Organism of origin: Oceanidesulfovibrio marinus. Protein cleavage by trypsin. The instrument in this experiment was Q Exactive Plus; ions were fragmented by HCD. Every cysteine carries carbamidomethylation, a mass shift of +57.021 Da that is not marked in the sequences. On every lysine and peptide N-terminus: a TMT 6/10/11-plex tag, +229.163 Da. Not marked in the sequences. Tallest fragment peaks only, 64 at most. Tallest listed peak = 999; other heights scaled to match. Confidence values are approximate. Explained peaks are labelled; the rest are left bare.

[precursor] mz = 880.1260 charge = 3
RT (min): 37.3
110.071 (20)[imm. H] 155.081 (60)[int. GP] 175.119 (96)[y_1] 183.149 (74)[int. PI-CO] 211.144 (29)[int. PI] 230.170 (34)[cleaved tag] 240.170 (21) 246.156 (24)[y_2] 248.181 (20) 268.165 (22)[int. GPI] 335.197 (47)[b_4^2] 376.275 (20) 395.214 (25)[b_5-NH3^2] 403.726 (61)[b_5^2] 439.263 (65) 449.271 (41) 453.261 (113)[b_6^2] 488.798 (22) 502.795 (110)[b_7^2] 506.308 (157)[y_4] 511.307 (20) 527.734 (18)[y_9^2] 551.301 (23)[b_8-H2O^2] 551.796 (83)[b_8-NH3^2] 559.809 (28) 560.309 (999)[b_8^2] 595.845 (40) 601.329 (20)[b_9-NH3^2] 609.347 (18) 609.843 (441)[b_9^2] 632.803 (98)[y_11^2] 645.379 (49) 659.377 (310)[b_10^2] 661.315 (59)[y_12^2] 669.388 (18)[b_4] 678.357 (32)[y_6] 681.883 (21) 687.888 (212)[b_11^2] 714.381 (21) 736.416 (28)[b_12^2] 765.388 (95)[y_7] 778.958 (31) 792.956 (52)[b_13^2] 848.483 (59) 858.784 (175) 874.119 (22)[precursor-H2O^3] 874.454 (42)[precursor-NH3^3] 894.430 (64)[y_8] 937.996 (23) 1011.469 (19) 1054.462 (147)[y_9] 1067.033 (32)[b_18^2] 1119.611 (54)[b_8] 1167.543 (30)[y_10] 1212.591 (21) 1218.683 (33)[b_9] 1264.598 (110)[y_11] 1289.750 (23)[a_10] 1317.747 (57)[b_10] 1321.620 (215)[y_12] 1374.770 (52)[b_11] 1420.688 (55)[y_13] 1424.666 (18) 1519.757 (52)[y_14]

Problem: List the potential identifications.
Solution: {"GRPEHVVDVVGPICESGDFLAR": 0.99}

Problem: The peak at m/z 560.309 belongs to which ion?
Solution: The annotation at m/z 560.309 is b_8^2, which stands for the first 8 residues (GRPEHVVD), charge 2+.

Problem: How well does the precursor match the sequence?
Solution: Theoretical m/z 880.1251; mass error +1.0 ppm.

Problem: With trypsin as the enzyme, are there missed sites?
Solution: No, none.